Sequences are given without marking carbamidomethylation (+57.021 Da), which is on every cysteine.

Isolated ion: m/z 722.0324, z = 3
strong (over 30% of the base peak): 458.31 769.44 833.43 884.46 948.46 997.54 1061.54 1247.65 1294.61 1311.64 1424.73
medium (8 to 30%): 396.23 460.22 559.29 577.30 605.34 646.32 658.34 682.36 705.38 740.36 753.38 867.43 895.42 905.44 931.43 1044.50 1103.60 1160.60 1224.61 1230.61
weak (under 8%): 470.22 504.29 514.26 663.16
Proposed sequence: SVGGLYYLSYLDNNM[Oxidation]LLGR
Confidence: very high
Calculated mass: 2163.0670 Da
Error: +3.8 ppm
Matched intensity: 76%
Bonds covered: 9 of 18
Peak annotations: 396.23 = b5-H2O; 458.31 = y4; 559.29 = b6-H2O; 577.30 = b6; 605.34 = y5; 740.36 = b7; 769.44 = y7-CH4SO; 833.43 = y7; 884.46 = y8-CH4SO; 931.43 = y8-NH3; 948.46 = y8; 997.54 = y9-CH4SO; 1044.50 = y9-NH3; 1061.54 = y9; 1160.60 = y10-CH4SO; 1224.61 = y10; 1294.61 = y11-NH3; 1311.64 = y11; 1424.73 = y12

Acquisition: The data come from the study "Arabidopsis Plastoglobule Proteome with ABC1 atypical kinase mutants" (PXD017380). The sample was prepared from Arabidopsis thaliana. Experimental condition: strain: Col-0; time: 2.5 weeks growth; medium: soil, 16 hour photoperiod. For digestion, trypsin was used. Acquisition instrument: Q Exactive.